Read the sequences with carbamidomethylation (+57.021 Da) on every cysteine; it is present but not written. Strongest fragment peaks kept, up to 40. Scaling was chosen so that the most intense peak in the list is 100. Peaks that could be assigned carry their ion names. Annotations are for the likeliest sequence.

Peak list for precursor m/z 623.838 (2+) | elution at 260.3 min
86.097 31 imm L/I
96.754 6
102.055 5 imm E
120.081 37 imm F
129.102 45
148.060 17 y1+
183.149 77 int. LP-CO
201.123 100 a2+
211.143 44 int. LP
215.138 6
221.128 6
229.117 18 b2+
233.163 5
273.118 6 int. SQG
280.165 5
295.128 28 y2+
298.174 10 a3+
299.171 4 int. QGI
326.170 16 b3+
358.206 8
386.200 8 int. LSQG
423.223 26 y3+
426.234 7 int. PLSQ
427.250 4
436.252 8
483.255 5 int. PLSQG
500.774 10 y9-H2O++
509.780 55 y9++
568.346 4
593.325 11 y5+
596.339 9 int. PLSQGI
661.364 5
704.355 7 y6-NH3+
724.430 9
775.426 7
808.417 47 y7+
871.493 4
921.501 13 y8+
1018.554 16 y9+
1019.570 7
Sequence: DLPLSQGIKFE (99%)
Cleavages seen: 7 of 10
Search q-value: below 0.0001

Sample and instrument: The sample was sourced from Trichoplax sp. H2. Recorded for this sample: material: whole animals. enzyme=trypsin. Tandem mass spectra were obtained on Q Exactive by means of HCD fragmentation.